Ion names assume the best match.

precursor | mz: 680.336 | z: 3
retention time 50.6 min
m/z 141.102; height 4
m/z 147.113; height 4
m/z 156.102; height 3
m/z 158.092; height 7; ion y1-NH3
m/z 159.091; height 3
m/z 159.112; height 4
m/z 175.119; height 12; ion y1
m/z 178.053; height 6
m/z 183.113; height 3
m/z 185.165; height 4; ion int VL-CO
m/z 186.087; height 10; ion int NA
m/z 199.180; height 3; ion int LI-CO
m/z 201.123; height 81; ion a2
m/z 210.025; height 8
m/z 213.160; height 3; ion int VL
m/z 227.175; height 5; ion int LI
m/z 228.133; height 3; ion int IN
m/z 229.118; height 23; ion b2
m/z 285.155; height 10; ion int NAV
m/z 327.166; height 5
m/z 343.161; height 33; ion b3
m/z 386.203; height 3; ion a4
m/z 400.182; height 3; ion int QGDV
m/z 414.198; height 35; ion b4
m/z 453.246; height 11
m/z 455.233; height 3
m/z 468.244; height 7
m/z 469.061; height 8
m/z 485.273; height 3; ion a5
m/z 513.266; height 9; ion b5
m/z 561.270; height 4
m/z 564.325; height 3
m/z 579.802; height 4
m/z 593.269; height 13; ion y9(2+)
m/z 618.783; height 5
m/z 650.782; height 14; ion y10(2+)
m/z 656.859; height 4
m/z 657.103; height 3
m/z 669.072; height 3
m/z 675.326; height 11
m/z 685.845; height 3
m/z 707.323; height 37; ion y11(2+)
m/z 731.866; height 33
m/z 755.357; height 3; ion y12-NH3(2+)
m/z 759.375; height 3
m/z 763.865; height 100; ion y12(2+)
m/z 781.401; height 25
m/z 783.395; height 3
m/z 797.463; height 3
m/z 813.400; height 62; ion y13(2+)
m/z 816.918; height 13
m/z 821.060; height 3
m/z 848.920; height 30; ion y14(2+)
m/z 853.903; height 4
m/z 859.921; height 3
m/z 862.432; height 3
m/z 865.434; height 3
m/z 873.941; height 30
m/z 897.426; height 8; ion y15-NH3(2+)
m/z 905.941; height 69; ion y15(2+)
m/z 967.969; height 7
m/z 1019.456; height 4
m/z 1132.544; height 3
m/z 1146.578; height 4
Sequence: DINAVLIDM[Dioxidation]ERQGDVYR - highly likely
Modifications: dioxidation on M9
Chemical formula: C85H139N25O31S
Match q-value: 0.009
Protein: Double-stranded RNA-specific adenosine deaminase (ADAR, P55265)
Location: 329-345
Species: Homo sapiens
Measured neutral mass: 2037.986 Da

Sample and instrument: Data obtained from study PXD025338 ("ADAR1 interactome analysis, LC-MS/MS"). Sample from Homo sapiens. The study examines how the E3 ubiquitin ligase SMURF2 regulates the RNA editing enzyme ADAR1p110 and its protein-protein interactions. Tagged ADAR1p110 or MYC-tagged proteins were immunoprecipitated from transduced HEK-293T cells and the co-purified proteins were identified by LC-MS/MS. Sample details: strain: HEK-293T; material: cells. Protease used: trypsin. For these measurements the instrument was Q Exactive and fragmentation was done by HCD.